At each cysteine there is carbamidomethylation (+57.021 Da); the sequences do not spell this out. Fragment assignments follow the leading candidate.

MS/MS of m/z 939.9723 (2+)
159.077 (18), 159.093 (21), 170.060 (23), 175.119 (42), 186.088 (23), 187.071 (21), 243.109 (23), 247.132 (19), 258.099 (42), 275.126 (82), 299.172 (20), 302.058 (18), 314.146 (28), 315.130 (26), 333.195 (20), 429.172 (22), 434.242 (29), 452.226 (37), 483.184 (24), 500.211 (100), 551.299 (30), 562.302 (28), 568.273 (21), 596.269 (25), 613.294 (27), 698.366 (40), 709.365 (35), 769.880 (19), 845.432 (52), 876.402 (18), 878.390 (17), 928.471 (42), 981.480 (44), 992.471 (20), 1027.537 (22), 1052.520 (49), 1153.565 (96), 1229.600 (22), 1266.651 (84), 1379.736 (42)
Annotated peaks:
500.211	b5
1153.565	y10
1266.651	y11
1052.520	y9
981.480	y8
1379.736	y12
709.365	y5
434.242	y3
562.302	y4
314.146	internal-AQN
613.294	b6
315.130	b3
596.269	b6-NH3
483.184	b5-NH3
243.109	internal-QN
186.088	internal-NA
429.172	b4
187.071	b2
159.093	imm W
299.172	internal-NAL
333.195	y2
159.077	a2
Hits: {"DAQNALLTASNAFQTWK": "confident"}
Mods: none; Molecular formula: C83H127N23O27; Error: +1.5 ppm; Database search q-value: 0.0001; Organism: Bombyx mori

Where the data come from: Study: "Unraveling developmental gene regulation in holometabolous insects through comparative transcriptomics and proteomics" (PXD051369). Organism(s): Bombyx mori. Recorded for this sample: material: whole animal; time: egg, freshly laid (white); stage: egg. Protease: trypsin. The instrument was Orbitrap Exploris 480, and the fragmentation method was HCD.